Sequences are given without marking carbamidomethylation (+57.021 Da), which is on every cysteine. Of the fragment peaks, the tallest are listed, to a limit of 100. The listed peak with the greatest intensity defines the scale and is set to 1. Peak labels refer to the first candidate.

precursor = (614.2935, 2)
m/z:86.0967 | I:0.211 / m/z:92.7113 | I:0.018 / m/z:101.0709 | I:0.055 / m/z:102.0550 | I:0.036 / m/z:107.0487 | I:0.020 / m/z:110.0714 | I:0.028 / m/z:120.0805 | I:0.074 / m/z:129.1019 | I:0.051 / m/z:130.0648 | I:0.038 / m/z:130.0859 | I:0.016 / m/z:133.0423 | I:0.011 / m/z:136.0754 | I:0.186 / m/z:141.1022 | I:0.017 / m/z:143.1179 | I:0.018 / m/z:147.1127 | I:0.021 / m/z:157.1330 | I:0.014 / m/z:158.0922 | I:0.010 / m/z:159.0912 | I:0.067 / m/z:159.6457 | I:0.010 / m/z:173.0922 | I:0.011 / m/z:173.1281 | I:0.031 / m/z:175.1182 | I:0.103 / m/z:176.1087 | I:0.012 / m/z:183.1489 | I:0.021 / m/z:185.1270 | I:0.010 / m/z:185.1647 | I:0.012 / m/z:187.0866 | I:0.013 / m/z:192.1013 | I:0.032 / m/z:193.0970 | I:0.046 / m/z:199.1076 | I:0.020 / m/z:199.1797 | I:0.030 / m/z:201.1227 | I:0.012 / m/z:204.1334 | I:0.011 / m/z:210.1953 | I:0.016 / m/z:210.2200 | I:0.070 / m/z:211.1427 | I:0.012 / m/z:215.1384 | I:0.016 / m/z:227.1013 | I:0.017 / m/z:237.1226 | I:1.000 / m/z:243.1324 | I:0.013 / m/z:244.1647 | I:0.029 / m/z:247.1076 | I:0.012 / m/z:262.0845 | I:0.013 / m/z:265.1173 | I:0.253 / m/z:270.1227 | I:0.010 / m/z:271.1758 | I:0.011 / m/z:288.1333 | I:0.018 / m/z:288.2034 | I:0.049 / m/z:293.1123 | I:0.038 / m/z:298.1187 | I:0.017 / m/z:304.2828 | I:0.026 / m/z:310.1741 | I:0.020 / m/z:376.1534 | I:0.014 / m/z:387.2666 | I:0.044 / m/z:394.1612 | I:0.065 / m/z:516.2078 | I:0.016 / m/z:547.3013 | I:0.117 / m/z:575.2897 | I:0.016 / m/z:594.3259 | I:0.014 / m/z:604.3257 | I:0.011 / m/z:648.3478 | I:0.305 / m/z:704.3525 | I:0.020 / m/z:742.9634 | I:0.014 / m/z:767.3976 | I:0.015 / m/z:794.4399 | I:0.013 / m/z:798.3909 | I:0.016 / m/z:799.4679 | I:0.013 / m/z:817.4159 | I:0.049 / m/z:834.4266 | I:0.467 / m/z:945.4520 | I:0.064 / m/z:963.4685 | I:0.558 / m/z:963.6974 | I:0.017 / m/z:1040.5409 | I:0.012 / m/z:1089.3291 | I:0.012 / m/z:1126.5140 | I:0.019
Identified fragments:
y1 175.12
y2 288.20
y3 387.27
y4 547.30
y5 648.35
y6 834.43
y7 963.47
b2 265.12
b3 394.16
y1-NH3 158.09
y2-NH3 271.18
y7-H2O 945.45
b2-H2O 247.11
b3-H2O 376.15
a2 237.12
internal TC 262.08
internal WT-H2O 270.12
internal WT 288.13
internal YE 293.11
immonium L/I 86.10
immonium E 102.06
immonium C(cam) 133.04
immonium Y 136.08
immonium W 159.09
Putative IDs:
#1 TYEWTCVLR (0.99)
Mods: only the fixed ones
Intensity explained: 76%
Bond coverage: 7 of 8
Order not shown by the fragments: T1-Y2

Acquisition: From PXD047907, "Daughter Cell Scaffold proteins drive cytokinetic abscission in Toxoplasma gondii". The material is from Toxoplasma gondii GT1. Conditions of this sample: material: tachyzoites. The digesting enzyme was trypsin. Instrument used: Q Exactive.